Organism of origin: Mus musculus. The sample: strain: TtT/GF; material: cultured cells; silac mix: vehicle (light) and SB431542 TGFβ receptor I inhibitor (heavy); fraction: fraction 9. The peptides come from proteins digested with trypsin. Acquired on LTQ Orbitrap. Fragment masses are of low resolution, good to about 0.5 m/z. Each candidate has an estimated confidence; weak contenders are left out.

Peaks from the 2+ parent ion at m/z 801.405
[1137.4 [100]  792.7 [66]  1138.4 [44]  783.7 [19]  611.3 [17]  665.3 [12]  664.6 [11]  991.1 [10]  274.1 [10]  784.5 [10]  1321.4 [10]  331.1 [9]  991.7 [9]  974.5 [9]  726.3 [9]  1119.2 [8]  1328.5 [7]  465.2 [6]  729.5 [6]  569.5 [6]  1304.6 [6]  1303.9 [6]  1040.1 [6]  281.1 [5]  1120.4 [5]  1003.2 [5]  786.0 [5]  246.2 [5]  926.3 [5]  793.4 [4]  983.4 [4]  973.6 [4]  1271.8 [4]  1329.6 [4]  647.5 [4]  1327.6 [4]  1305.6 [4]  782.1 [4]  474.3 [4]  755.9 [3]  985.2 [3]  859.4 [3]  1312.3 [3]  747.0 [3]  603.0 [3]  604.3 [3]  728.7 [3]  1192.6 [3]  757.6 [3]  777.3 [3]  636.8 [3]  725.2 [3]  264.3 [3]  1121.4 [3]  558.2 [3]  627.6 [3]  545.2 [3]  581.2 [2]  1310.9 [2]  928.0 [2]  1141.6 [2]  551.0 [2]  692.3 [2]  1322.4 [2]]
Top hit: C(cam)IGK(+6)PGGSLDNSEQK(+6), probability 99%
Elemental formula: C52[13C]12H108N20O25S
Monoisotopic mass: 1600.7918 Da
Intensity explained: 65%
Backbone bonds with an ion: 9 of 14
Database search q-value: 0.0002
Organism: Mus musculus
Precursor neutral mass: 1600.795 Da
Order not fixed by the main ion series: C1-I2, P5-G6, S8-L9, N11-S12, Q14-K15
What each peak is:
y2 +QK(+6) 281.1
y5 +NSE 611.3
y6 +D 726.3
y8 +SL 926.3
y9 +G 983.4
y11 +PG 1137.4
y13 +GK(+6) 1328.5
y13++ 664.6
b2 +C(cam)I 274.1
b3 +G 331.1
b4 +K(+6) 465.2
b10 991.7
b12 +NS 1192.6
b13 +E 1321.4
b5-NH3 545.2
b9-NH3 859.4
b10-NH3 974.5
b13-NH3 1304.6
parent-H2O++ 792.7
y11 isotope 1138.4
b13-NH3 isotope 1305.6
b13 isotope 1322.4
y13 isotope 1329.6